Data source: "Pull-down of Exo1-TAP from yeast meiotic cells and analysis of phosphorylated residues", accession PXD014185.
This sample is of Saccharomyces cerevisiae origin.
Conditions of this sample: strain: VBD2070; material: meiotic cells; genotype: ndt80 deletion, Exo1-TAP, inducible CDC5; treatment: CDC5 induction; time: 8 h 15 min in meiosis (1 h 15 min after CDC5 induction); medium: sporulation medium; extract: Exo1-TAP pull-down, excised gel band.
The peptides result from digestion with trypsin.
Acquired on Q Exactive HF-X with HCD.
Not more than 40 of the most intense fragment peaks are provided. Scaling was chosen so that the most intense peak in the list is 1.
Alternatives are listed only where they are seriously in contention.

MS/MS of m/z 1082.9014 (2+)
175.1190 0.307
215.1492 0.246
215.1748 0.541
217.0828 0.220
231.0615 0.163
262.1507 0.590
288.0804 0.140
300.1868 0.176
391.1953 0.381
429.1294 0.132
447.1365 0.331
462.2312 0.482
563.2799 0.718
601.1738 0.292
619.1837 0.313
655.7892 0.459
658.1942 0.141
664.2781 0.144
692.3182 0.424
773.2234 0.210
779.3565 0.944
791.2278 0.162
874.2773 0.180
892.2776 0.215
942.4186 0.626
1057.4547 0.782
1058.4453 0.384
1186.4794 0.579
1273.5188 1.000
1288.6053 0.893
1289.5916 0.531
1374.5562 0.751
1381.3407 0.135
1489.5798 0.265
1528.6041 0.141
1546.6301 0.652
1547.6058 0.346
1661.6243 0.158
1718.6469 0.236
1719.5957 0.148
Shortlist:
1. TDDDGDGDTSEDYSETAESR (0.99)
Chemical formula: C82H121N23O46; Precursor mass error: +2.1 ppm; Share of listed intensity explained: 74%; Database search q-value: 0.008; Protein: Exodeoxyribonuclease 1 (EXO1, P39875); Residues: 536-555
Interpreted peaks:
y1+ 175.12
b2+ 217.08
int. DD 231.06
y2+ 262.15
int. DDG 288.08
y3+ 391.20
b4-H2O+ 429.13
b4+ 447.14
y4+ 462.23
y5+ 563.28
b6-H2O+ 601.17
b6+ 619.18
b7-H2O+ 658.19
y6+ 692.32
b8-H2O+ 773.22
y7+ 779.36
b8+ 791.23
b9-H2O+ 874.28
b9+ 892.28
y8+ 942.42
y9+ 1057.45
y10+ 1186.48
y11+ 1273.52
y12+ 1374.56
y13+ 1489.58
y14-H2O+ 1528.60
y14+ 1546.63
y15+ 1661.62
y16+ 1718.65